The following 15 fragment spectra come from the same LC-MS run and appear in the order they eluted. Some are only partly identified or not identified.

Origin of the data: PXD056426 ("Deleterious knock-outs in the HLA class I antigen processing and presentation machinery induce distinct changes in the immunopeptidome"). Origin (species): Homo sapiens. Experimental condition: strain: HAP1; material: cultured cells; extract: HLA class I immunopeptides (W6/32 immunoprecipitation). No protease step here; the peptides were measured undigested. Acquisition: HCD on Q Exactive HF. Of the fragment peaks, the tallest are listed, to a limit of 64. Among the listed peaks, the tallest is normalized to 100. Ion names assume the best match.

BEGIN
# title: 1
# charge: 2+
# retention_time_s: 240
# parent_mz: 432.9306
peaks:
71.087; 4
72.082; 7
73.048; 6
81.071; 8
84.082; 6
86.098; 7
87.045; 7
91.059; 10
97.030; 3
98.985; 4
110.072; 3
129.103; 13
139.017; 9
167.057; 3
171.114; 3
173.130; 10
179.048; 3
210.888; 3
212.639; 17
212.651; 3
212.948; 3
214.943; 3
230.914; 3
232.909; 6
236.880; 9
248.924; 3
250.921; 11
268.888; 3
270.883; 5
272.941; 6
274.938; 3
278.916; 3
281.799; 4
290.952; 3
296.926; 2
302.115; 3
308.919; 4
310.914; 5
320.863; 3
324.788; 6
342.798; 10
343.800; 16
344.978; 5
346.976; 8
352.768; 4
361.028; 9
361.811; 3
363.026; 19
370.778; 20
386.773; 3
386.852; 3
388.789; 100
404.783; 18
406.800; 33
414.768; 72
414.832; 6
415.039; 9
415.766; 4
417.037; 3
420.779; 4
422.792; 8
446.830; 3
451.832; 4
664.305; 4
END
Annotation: nothing assigned
Interpretation: unidentified
Precursor neutral mass: 863.847 Da

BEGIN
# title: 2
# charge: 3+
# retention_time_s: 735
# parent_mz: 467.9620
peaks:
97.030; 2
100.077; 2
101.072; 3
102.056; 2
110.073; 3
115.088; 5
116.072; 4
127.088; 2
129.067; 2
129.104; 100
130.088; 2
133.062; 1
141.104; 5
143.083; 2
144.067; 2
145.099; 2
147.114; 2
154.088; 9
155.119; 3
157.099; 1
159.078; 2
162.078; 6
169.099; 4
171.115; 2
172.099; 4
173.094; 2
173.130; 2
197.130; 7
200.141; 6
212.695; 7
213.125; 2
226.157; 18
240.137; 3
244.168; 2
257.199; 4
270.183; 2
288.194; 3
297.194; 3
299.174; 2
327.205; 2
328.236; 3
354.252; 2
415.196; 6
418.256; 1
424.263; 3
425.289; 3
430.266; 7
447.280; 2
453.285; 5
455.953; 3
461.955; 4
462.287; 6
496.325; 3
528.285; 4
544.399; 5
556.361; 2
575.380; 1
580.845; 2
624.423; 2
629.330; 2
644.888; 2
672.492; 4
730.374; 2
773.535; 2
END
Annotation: y4 544.399, y5 +K 672.492, y6 +T 773.535, b3 +REE 415.196, b4 +I 528.285, b5 +T 629.330, b6 +T 730.374, y3-17^2+ 200.141, y5-17^2+ 328.236, precursor-18^3+ 461.955, precursor-17^3+ 462.287, Imm-E 102.056
Interpretation: REEITTKKRKL
Confidence: 90%
Elemental formula: C60H112N20O18 | Intensity explained: 14% | Organism: Homo sapiens | Precursor neutral mass: 1400.864 Da

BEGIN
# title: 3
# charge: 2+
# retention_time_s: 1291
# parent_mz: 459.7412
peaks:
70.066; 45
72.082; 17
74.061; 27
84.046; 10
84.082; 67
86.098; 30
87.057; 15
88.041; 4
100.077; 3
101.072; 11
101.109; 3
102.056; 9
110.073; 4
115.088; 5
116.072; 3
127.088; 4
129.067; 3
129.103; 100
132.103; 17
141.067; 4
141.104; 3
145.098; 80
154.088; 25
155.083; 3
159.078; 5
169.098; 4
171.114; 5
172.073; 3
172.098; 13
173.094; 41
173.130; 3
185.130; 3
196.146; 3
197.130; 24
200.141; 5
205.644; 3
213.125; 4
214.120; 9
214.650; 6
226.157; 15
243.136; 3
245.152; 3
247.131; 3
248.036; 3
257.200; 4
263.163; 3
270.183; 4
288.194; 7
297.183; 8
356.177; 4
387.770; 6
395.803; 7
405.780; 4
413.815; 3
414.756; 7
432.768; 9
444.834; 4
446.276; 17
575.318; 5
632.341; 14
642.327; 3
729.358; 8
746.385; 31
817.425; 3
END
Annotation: y1 +I 132.103, y4 +SRA 446.276, y5 +E 575.318, y6 +G 632.341, y7 +N 746.385, y8 +A 817.425, b2 +TA 173.094, y2-18 185.130, y7-17 729.358, b2-18 155.083, a1 74.061, a2 145.098, Imm-E-18 84.046, Imm-L/I 86.098, Imm-N 87.057, Imm-E 102.056
Interpretation: TANGESRAI
Confidence: 99%
Elemental formula: C36H63N13O15 | Intensity explained: 39% | Organism: Homo sapiens | Precursor neutral mass: 917.468 Da

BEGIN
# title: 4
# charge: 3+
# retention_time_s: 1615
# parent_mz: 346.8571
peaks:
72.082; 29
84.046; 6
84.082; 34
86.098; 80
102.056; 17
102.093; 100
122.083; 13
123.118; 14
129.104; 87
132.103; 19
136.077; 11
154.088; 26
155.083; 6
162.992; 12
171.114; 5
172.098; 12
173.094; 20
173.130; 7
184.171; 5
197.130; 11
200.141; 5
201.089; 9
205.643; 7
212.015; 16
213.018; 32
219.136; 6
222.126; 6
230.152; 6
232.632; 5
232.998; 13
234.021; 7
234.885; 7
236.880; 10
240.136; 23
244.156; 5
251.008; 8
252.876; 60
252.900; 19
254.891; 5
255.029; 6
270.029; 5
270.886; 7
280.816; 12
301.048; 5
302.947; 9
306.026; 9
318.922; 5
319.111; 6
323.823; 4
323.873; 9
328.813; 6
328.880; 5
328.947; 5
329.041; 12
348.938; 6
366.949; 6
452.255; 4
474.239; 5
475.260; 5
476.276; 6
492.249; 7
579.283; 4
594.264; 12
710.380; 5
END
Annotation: y1 +L 132.103, y2 +S 219.136, y4 +KE 476.276, y6 +YA 710.380, b2 +AE 201.089, b4 +KY 492.249, y8-18^2+ 475.260, b4-18 474.239, a2 173.094, Imm-E-18 84.046, Imm-K-17 84.082, Imm-L/I 86.098, Imm-E 102.056, Imm-Y 136.077
Interpretation: AEKYAKESL
Confidence: 99%
Elemental formula: C46H75N11O16 | Intensity explained: 25% | Organism: Homo sapiens | Precursor neutral mass: 1037.549 Da

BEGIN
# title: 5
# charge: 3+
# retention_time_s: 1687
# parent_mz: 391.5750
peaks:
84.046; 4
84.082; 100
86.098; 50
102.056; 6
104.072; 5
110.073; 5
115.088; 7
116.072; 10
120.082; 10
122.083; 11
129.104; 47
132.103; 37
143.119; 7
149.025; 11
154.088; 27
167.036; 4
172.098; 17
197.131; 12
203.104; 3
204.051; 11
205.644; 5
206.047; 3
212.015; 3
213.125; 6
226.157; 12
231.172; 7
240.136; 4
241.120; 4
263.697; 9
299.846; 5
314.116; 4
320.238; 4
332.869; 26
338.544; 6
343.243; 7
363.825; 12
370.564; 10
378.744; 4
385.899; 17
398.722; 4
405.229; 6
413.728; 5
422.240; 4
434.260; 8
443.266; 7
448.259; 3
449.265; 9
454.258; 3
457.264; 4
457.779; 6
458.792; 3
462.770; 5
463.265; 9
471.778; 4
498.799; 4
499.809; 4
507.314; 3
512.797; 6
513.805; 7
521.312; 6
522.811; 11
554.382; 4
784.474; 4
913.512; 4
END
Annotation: nothing assigned
Interpretation: not identified
Precursor neutral mass: 1171.703 Da

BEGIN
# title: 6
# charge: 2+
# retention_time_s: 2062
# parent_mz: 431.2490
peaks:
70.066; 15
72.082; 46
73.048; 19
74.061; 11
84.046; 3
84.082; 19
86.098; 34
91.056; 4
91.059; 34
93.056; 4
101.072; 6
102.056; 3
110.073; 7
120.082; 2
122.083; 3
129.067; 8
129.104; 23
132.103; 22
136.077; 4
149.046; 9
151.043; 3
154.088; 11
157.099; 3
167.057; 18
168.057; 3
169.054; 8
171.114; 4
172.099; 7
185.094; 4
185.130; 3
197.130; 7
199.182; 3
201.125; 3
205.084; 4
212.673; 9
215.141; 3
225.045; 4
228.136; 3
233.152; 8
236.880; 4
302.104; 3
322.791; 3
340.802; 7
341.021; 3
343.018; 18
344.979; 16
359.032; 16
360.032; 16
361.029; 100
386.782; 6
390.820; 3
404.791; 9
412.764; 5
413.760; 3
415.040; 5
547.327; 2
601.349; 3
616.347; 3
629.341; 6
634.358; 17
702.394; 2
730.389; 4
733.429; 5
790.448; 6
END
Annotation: y1 +L 132.103, y2 +T 233.152, y5 +RSA 547.327, y6 +S 634.358, y7 +V 733.429, y8 +G 790.448, b2 +AG 129.067, b3 +V 228.136, b7 629.341, b8 +T 730.389, y2-18 215.141, y6-18 616.347, a2 101.072, a7 601.349, a8 702.394, Imm-V 72.082, Imm-T 74.061, Imm-L/I 86.098
Interpretation: AGVSRSATL
Confidence: 75%
Other possibilities: AGVSRSATI - 20%
Mass alone cannot separate the I and L versions.
Precursor neutral mass: 860.483 Da

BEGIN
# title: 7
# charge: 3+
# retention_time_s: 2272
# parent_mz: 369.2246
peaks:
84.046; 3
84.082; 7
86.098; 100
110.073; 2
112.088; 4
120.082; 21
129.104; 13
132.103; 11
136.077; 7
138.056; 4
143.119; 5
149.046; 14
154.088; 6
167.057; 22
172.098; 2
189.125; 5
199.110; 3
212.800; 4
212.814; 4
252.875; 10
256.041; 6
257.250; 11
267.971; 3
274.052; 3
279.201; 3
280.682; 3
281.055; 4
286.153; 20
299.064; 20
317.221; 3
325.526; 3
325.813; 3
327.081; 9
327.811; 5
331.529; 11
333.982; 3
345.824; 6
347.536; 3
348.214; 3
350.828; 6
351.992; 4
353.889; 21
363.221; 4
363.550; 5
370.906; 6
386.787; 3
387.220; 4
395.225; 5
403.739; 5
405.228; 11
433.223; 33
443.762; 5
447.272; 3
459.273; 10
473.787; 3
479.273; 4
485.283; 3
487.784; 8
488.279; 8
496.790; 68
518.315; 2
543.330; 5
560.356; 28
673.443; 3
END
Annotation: y1 +L 132.103, y2 +G 189.125, y3 +K 317.221, y5 +SR 560.356, y5^2+ 280.682, y6 +L 673.443, b2 +RE 286.153, b3 +F 433.223, b6^2+ +LSR 395.225, b7^2+ +K 459.273, b8^2+ +G 487.784, y5-17 543.330, b8-17^2+ 479.273, a3 405.228, precursor-18^3+ 363.221, precursor-17^3+ 363.550, Imm-E-18 84.046, Imm-K-17 84.082, Imm-L/I 86.098, Imm-R-17 112.088, Imm-F 120.082, b8^2+ isotope 488.279
Interpretation: REFLSRKGL
Confidence: 99%
Elemental formula: C49H84N16O13 | Intensity explained: 48% | Organism: Homo sapiens | Precursor neutral mass: 1104.652 Da

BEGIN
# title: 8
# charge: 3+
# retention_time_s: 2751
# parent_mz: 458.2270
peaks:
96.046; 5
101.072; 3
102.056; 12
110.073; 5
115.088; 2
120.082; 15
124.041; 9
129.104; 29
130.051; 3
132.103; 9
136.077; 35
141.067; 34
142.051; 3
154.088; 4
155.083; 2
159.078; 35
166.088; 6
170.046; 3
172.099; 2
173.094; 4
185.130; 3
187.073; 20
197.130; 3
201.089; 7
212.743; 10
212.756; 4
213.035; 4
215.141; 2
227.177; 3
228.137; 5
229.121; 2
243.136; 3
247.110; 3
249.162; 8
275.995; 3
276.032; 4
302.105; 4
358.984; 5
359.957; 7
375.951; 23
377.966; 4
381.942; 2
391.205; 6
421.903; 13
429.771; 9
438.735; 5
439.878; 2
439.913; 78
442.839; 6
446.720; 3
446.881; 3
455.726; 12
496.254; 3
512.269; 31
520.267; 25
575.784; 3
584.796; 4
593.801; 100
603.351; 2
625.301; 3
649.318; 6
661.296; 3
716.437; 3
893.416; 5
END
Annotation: y1 +F 166.088, y4 +RSS 496.254, y5 +E 625.301, y6^2+ +R 391.205, y7^2+ +E 455.726, y8^2+ +L 512.269, y9^2+ +Y 593.801, b2 +GE 187.073, y7-17 893.416, y7-18^2+ 446.720, y9-18^2+ 584.796, y10-18^2+ 649.318, a2 159.078, internal-LE-28 215.141, internal-LE 243.136, Imm-E 102.056, Imm-F 120.082, Imm-Y 136.077
Interpretation: GEYLERERSSF
Confidence: 99%
Elemental formula: C59H89N17O21 | Intensity explained: 45% | Organism: Homo sapiens | Precursor neutral mass: 1371.659 Da

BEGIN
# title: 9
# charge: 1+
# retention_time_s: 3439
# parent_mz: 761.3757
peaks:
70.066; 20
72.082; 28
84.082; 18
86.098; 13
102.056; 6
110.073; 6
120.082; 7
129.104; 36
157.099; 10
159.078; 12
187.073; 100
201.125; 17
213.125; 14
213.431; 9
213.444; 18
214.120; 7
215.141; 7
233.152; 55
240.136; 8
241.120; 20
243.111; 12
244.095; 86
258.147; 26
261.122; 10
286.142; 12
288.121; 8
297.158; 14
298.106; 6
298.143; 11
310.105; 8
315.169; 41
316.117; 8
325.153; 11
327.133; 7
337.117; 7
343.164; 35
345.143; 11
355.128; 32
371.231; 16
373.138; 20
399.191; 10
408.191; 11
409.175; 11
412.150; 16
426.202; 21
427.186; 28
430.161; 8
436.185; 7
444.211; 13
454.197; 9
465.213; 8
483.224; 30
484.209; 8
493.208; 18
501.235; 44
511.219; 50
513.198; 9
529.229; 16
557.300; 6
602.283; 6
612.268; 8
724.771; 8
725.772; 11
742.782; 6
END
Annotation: y2 +TL 233.152, b2 +GE 187.073, b3 +G 244.095, b4 +E 373.138, b5 +G 430.161, b6 +V 529.229, y2-18 215.141, y4-18 371.231, y6-18 557.300, b4-18 355.128, b5-18 412.150, b6-18 511.219, b7-18 612.268, a2 159.078, a4 345.143, a6 501.235, internal-GV-28 129.104, internal-GV 157.099, internal-VT 201.125, internal-GVT-18 240.136, internal-GVT 258.147, internal-EGV 286.142, internal-EGE-18 298.106, internal-EGE 316.117, internal-GEGV 343.164, Imm-V 72.082, Imm-L/I 86.098, Imm-E 102.056
Interpretation: GEGEGVTL
Confidence: 85%
Other possibilities: DQEGVTI - 10%
Another sequence also explains some of the peaks.
Elemental formula: C31H52N8O14 | Intensity explained: 60% | Precursor neutral mass: 760.368 Da

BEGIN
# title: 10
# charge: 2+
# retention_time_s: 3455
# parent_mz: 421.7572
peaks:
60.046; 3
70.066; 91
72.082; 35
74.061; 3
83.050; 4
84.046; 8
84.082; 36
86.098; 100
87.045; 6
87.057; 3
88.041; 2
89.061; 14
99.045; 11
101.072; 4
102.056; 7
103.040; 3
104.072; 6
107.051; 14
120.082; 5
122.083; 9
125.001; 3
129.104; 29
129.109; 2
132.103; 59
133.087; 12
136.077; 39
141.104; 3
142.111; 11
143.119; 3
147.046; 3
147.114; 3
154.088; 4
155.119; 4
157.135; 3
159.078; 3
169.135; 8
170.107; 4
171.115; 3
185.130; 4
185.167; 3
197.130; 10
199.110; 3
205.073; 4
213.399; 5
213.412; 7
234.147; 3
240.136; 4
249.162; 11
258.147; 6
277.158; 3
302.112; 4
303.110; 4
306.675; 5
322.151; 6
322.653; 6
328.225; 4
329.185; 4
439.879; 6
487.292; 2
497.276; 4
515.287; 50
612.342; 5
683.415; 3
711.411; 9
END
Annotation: y1 +L 132.103, y3 +PV 328.225, b2 +KE 258.147, b5 +SVA 515.287, b6 +P 612.342, b6^2+ 306.675, b7 +V 711.411, b2-18 240.136, b5-18 497.276, a5 487.292, a7 683.415, internal-VA-28 143.119, internal-PV-28 169.135, internal-VA 171.115, internal-PV 197.130, Imm-S 60.046, Imm-P 70.066, Imm-V 72.082, Imm-E-18 84.046, Imm-K-17 84.082, Imm-L/I 86.098, Imm-E 102.056
Interpretation: KESVAPVL
Confidence: 90%
Elemental formula: C38H67N9O12 | Intensity explained: 62% | Organism: Homo sapiens | Precursor neutral mass: 841.500 Da

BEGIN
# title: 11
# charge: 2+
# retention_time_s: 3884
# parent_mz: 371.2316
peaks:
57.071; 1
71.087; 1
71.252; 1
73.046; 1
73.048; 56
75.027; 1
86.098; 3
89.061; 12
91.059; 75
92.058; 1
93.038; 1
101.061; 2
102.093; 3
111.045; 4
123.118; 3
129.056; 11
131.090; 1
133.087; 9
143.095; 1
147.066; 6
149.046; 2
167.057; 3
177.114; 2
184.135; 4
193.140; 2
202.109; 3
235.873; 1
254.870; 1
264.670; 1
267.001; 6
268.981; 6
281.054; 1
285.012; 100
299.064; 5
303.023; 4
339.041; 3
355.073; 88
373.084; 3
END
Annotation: nothing assigned
Interpretation: unknown
Precursor neutral mass: 740.449 Da

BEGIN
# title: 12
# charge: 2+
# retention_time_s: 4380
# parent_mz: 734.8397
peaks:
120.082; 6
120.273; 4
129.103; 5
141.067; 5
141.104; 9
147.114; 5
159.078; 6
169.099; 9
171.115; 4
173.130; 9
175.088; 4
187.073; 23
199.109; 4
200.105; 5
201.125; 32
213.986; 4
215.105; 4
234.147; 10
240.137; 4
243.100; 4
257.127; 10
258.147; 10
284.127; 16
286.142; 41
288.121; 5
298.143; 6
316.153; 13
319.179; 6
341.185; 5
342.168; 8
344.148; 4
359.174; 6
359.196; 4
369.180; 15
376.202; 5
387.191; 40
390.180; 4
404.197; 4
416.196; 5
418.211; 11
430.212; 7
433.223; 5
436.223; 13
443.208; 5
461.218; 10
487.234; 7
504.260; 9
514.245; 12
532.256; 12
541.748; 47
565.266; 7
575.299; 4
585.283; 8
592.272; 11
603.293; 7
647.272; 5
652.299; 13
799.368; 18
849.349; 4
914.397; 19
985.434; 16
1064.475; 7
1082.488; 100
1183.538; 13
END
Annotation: nothing assigned
Interpretation: no reliable match
Precursor neutral mass: 1467.665 Da

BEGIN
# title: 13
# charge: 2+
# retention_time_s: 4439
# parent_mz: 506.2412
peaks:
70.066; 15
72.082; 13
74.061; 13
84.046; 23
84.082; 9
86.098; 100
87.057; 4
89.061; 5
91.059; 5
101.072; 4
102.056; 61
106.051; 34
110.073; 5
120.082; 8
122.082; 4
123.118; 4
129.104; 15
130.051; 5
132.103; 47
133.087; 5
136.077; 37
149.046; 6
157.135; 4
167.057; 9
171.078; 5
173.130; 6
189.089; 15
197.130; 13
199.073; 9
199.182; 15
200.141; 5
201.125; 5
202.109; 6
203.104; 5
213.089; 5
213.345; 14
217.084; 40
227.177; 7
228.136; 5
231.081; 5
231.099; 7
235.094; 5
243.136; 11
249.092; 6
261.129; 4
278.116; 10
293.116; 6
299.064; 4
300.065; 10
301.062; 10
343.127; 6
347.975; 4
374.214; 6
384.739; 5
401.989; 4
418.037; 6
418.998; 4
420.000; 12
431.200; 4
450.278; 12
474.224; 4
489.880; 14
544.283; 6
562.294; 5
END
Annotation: y1 +I 132.103, b2 +SE 217.084, b5 +SGI 474.224, y2-18 243.136, b2-18 199.073, b4-18 343.127, a2 189.089, Imm-E-18 84.046, Imm-L/I 86.098, Imm-N 87.057, Imm-E 102.056, Imm-Y 136.077
Interpretation: SESGINYEI
Confidence: 90%
Elemental formula: C43H66N10O18 | Intensity explained: 47% | Organism: Homo sapiens | Precursor neutral mass: 1010.468 Da

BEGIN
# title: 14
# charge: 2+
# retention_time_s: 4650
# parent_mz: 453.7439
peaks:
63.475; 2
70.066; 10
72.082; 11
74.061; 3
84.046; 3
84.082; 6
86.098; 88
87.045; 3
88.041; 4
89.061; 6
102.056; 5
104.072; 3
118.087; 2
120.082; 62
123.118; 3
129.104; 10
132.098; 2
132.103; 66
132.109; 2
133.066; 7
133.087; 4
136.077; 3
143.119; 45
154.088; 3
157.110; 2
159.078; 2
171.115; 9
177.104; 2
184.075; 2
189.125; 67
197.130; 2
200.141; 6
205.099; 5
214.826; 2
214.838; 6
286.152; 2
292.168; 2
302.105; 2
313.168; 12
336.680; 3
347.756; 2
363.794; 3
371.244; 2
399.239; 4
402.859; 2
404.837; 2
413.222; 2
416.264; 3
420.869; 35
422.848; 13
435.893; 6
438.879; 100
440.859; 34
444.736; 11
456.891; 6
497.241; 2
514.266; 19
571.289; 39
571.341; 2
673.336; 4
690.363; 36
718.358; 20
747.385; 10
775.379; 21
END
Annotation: y1 +L 132.103, y2 +G 189.125, b2 +RE 286.152, b3 +L 399.239, b4 +D 514.266, b5 +G 571.289, b6 +F 718.358, b7 +G 775.379, y2-18 171.115, b4-17 497.241, a3 371.244, a6 690.363, a7 747.385, precursor-18^2+ 444.736, internal-GF-28 177.104, internal-GF 205.099, Imm-E-18 84.046, Imm-L/I 86.098, Imm-D 88.041, Imm-E 102.056, Imm-F 120.082
Interpretation: RELDGFGL
Confidence: 98%
Elemental formula: C40H63N11O13 | Intensity explained: 56% | Organism: Homo sapiens | Precursor neutral mass: 905.473 Da

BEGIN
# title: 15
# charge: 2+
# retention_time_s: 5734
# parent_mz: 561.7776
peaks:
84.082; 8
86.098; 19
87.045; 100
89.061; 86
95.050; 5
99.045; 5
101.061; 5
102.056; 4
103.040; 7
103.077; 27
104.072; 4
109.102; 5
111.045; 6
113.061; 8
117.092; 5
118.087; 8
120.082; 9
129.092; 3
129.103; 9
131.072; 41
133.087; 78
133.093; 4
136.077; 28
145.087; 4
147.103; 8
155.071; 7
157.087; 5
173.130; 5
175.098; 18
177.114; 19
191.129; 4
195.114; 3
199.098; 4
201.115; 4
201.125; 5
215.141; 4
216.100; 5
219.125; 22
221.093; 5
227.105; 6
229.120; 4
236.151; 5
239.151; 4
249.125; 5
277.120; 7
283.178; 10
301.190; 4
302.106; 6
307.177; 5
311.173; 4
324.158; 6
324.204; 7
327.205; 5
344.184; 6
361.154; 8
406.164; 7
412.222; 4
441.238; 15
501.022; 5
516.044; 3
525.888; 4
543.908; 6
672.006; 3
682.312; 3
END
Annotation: y1 +V 118.087, y3 +PE 344.184, y4 +P 441.238, b2 +FE 277.120, b3 +E 406.164, b5 +IY 682.312, y2-18 229.120, a2 249.125, Imm-L/I 86.098, Imm-E 102.056, Imm-F 120.082, Imm-Y 136.077
Interpretation: FEEIYPPEV
Confidence: 99%
Elemental formula: C54H75N9O17 | Intensity explained: 16% | Organism: Homo sapiens | Precursor neutral mass: 1121.541 Da